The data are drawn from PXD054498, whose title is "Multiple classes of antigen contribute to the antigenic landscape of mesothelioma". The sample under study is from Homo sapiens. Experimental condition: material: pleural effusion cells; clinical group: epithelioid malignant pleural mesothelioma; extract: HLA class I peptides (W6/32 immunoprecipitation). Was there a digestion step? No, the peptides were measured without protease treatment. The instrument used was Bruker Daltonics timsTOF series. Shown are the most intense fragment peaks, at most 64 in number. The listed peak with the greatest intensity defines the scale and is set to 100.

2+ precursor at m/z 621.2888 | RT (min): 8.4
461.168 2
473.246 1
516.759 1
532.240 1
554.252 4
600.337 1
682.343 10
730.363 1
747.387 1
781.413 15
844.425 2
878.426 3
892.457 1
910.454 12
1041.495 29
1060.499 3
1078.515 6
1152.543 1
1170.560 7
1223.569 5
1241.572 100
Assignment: AEMEVKRESY
Match probability: 0.99
Competing matches: -
Monoisotopic mass: 1240.5758 Da; Share of listed intensity explained: 85%; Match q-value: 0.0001; From protein: UBX domain-containing protein 4 (UBXN4, Q92575); Species: Homo sapiens; Neutral mass: 1240.563 Da; Order taken from the database: A1-E2, E8-S9
Peak annotations: precursor at 1241.572, y8 at 1041.495, y6 at 781.413, y7 at 910.454, y5 at 682.343, y4 at 554.252, b9 at 1060.499, b7 at 844.425, b4 at 461.168